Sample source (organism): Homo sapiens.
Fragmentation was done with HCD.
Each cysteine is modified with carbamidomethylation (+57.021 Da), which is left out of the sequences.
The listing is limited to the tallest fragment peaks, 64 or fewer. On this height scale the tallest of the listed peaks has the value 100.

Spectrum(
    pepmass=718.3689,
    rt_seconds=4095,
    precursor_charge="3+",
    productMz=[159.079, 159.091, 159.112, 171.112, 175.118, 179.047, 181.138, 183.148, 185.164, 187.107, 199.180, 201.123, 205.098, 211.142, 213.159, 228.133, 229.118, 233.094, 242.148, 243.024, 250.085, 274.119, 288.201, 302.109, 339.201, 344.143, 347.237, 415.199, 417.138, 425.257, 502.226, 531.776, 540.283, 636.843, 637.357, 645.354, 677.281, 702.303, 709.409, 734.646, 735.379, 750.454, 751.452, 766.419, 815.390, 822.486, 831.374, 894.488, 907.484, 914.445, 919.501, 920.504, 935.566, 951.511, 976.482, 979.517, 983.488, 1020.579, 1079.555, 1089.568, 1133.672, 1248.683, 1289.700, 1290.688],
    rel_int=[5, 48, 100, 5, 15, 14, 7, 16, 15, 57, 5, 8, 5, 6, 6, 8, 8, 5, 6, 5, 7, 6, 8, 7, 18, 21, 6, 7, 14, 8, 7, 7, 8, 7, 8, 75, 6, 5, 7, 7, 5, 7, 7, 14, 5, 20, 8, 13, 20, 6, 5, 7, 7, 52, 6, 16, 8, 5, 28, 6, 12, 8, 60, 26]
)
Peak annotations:
ion	m/z
Imm-W	159.091
a2	159.112
y1	175.118
PL-CO internal	183.148
VL-CO internal	185.164
b2	187.107
LD-CO internal	201.123
PL internal	211.142
VL internal	213.159
QV internal	228.133
LD internal	229.118
LQ internal	242.148
DW-CO internal	274.119
y2	288.201
DW internal	302.109
PLQ internal	339.201
LDD internal	344.143
DDW internal	417.138
y3	425.257
y10-NH3^2	531.776
y10^2	540.283
y12-NH3^2	636.843
y12^2	645.354
y6	709.409
y8	894.488
y9	951.511
y17^2	983.488
y10	1079.555
y12	1289.700
Proposed peptide: SVLDDWFPLQGGQGQVHLR selected as M+1
Confidence: 90%
Theoretical neutral mass: 2151.0861 Da
Explained intensity: 68%
Taxon: Homo sapiens
Order taken from the database: S1-V2, L3-F7, P8-L9, G12-Q13, G14-V16